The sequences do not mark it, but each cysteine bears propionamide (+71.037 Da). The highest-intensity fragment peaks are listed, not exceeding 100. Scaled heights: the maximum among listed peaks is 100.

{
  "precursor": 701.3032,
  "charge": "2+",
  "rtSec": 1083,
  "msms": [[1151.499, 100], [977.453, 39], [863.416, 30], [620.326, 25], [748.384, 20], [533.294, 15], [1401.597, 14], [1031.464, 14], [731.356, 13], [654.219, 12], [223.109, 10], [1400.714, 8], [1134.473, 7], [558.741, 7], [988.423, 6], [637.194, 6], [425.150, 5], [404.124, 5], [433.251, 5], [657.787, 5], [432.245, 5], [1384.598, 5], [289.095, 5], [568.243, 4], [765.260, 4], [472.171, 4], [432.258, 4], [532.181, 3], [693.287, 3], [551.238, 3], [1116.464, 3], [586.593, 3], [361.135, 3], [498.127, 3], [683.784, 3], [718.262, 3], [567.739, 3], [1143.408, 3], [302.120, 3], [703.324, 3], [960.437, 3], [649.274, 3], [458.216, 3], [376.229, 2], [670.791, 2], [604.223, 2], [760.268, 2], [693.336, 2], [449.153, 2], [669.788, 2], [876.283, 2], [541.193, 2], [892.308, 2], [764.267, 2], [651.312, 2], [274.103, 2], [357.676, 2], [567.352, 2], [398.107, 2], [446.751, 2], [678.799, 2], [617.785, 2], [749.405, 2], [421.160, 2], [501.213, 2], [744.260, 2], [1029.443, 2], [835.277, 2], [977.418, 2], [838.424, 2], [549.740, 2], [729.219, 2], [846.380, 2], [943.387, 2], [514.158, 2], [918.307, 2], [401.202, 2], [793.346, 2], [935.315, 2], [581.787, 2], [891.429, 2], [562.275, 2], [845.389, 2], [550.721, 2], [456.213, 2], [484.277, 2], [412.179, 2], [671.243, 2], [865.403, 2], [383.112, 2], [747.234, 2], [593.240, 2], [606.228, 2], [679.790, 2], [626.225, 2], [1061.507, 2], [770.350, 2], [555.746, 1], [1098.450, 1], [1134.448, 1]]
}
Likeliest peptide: SYCNDQSTGDIK
Conf.: near certain
Monoisotopic mass: 1400.5878 Da
Precursor error: +2.9 ppm
Intensity explained: 65%
Cleavages seen: 8 of 11
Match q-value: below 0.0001
Protein: Hypoxanthine-guanine phosphoribosyltransferase (HPRT1, P00492)
Position in protein: 104-115
Protein's organism: Homo sapiens
Neutral mass: 1400.592 Da
Order not fixed by the main ion series: G9-K12
Assignments: 432.245 is y4, 533.294 is y5, 620.326 is y6, 748.384 is y7, 863.416 is y8, 977.453 is y9, 1151.499 is y10, 657.787 is y11++, 425.150 is b3, 654.219 is b5, 731.356 is y7-NH3, 846.380 is y8-NH3, 960.437 is y9-NH3, 1134.473 is y10-NH3, 567.739 is y10-NH3++, 649.274 is y11-NH3++, 637.194 is b5-NH3, 764.267 is b6-H2O, 765.260 is b6-NH3, 223.109 is a2, 626.225 is a5, 1401.597 is p, 274.103 is int TGD, 289.095 is int CN, 361.135 is int STGD, 404.124 is int CND, 532.181 is int CNDQ

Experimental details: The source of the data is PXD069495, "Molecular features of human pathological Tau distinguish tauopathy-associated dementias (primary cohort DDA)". Sample from Homo sapiens. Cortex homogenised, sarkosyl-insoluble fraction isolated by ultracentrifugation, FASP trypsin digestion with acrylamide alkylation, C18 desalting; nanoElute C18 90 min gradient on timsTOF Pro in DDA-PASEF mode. Sample conditions: material: cerebral cortex; clinical group: chronic traumatic encephalopathy; extract: sarkosyl-insoluble fraction. Enzymatic digestion was performed using trypsin. MS instrument: timsTOF Pro.